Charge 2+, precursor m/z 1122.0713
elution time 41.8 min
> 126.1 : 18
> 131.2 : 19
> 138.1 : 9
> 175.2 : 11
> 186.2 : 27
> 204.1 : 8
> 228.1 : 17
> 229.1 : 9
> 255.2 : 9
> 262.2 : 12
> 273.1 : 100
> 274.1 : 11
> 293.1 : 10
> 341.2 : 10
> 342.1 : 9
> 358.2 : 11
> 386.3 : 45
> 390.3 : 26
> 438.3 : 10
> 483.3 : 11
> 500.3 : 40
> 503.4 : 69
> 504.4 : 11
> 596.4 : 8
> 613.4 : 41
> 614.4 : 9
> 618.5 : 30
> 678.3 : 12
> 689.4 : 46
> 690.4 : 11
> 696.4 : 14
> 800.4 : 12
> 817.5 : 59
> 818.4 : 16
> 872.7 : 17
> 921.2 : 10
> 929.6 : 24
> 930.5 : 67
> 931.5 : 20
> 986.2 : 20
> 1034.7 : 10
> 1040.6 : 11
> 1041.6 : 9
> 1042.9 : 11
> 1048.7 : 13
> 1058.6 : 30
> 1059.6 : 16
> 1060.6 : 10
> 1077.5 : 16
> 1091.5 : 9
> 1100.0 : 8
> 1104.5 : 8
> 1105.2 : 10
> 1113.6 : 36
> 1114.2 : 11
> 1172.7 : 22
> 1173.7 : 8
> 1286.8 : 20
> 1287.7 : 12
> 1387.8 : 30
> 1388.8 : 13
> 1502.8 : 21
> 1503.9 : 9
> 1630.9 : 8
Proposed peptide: (+57.02)-TNINLQDTNNKLQADIQSR (85%)
Calculated monoisotopic mass: 2242.1302 Da
Mass error: -1.0 ppm
Share of listed intensity explained: 75%
Bonds covered: 17 of 18
Protein's organism: Exaiptasia diaphana
Precursor neutral mass: 2242.128 Da
Order taken from the database: T1-N2
Labelled peaks: 175.2 y1+ | 262.2 y2+ | 390.3 y3+ | 503.4 y4+ | 618.5 y5+ | 689.4 y6+ | 817.5 y7+ | 930.5 y8+ | 1058.6 y9+ | 1172.7 y10+ | 1286.8 y11+ | 1387.8 y12+ | 1502.8 y13+ | 1630.9 y14+ | 872.7 y15++ | 986.2 y17++ | 273.1 b2+ | 386.3 b3+ | 500.3 b4+ | 613.4 b5+ | 800.4 y7-NH3+ | 1040.6 y9-H2O+ | 255.2 b2-H2O+ | 483.3 b4-NH3+ | 596.4 b5-NH3+ | 131.2 a1+ | 358.2 a3+ | 929.6 y16++ or a8+ | 504.4 y4+ 13C | 614.4 b5+ 13C | 690.4 y6+ 13C | 818.4 y7+ 13C | 931.5 y8+ 13C | 1041.6 y9-H2O+ 13C | 1059.6 y9+ 13C | 1173.7 y10+ 13C | 1287.7 y11+ 13C | 1388.8 y12+ 13C | 1503.9 y13+ 13C

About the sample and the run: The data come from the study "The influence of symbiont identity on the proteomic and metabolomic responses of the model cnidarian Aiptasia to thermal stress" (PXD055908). The sample was prepared from Exaiptasia diaphana. Recorded for this sample: material: host tissue fraction (symbionts removed). The enzyme used for digestion was trypsin. MS/MS on Orbitrap Fusion Lumos, fragmentation by HCD. Low-resolution MS/MS; allow 0.5 m/z on fragment masses.